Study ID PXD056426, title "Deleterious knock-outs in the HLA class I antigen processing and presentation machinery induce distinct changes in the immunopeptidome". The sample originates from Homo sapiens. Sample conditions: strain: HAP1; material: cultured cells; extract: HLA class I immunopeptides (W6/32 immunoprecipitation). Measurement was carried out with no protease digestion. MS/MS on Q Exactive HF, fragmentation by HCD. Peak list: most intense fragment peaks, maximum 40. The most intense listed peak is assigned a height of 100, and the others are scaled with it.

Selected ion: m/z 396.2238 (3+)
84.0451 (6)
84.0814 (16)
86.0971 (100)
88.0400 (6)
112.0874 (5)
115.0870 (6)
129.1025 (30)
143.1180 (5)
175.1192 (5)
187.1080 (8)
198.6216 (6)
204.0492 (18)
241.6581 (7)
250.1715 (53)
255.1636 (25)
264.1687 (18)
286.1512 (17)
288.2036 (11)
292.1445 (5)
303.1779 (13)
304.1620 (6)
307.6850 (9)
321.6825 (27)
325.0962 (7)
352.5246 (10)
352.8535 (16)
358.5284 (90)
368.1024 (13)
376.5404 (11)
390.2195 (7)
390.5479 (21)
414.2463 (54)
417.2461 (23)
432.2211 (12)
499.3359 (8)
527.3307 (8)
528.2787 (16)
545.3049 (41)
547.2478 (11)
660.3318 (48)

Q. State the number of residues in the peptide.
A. The peptide is 9 residues long.

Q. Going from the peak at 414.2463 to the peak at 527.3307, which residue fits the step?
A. The difference is 113.0844, which corresponds to leucine or isoleucine (L/I), residue mass 113.0841.

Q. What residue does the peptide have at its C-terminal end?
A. L/I (leucine or isoleucine).

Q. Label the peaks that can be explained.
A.
288.20 y2
417.25 y3
545.30 y4
660.33 y5
286.15 b2
414.25 b3
527.33 b4
264.17 b4 2+
321.68 b5 2+
528.28 b8 2+
198.62 b3-H2O 2+
255.16 b4-H2O 2+
499.34 a4
390.22 parent-H2O 3+
390.55 parent-NH3 3+
84.05 imm(E-H2O)
84.08 imm(K-NH3)
86.10 imm(L/I)
88.04 imm(D)
112.09 imm(R-NH3)

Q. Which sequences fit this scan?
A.
#1 REKIDQERL (secure, 99%)

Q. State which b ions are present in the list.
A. b2, b3, b4, b5 and b8.

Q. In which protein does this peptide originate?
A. Coiled-coil domain-containing protein 9 (CCDC9, Q9Y3X0), residues 271 to 279.

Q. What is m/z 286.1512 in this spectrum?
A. For m/z 286.1512, the assignment is b2: the first 2 residues (RE), charge 1+.

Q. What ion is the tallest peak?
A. m/z 86.0971 is identified as imm(L/I), representing the immonium ion of leucine or isoleucine.